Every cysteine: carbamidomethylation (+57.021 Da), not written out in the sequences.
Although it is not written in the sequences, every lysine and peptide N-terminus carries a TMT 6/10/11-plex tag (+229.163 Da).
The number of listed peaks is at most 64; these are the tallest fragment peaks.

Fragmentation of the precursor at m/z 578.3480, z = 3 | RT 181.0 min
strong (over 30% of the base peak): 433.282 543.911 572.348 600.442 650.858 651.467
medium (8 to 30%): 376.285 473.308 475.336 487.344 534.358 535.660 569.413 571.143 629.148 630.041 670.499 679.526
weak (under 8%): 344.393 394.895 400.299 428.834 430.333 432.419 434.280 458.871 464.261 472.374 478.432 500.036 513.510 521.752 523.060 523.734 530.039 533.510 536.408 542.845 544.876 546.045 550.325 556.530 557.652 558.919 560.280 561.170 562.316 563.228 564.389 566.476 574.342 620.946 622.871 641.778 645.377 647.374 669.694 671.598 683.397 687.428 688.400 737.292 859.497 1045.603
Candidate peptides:
1) AYNPLAGGLLTGK [more likely than not, 70%]
2) other [less likely, 30%]
Neutral mass: 1732.022 Da
Fragment matches:
376.285  y1
433.282  y2
534.358  y3
473.308  y8++
464.261  b2
859.497  b6
550.325  a3
572.348  parent-H2O+++
434.280  y2 isotope

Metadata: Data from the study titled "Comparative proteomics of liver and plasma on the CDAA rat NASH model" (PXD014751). The material is from Rattus norvegicus. The sample: strain: Han Wistar (RjHan:WI); time: 12 weeks on diet; diet: CDAA and CSAA animals mixed in one TMT plex. The proteins had been digested by trypsin. Instrument: Orbitrap Fusion Lumos, CID.